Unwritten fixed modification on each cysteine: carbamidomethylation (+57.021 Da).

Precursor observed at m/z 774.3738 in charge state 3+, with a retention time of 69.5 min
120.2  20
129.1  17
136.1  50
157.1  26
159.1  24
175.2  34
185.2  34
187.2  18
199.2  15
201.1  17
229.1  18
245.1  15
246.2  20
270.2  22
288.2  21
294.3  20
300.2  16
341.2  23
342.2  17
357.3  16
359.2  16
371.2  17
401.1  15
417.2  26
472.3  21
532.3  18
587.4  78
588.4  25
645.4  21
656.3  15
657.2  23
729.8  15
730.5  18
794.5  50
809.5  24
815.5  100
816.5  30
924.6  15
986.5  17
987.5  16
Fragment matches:
y1	175.2
y2	246.2
y5	587.4
y5++	294.3
y7	815.5
y9	986.5
b2	187.2
b3	288.2
b4	359.2
y1-H2O	157.1
y2-NH3	229.1
b3-H2O	270.2
b4-H2O	341.2
b5 or y4-H2O	472.3
imm Y	136.1
y5 isotope	588.4
y7 isotope	816.5
Possible sequences:
1. ADTALWALYDSQGNPMPLMAR: 99%
Modifications: none | Elemental formula: C102H157N27O31S2 | Monoisotopic mass: 2320.0980 Da | Matched intensity: 54% | Organism: Escherichia coli

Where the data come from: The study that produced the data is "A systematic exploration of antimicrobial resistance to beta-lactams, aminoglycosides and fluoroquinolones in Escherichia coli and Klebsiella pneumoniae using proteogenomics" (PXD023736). The sample derives from Escherichia coli. Clinical Escherichia coli and Klebsiella pneumoniae isolates were profiled by whole genome sequencing, broth microdilution susceptibility testing and shotgun proteomics to see which antimicrobial resistance proteins can be detected by LC-MS/MS and explain resistance to beta-lactams, aminoglycosides and fluoroquinolones. Protein abundances, including porins, were compared between resistant and susceptible isolates. The sample: material: cell pellet; medium: Mueller-Hinton II broth; time: overnight culture. Enzyme: trypsin. Fragment spectra were generated by HCD and measured on Orbitrap Fusion Lumos. The fragment scans are low resolution (about ±0.5 m/z).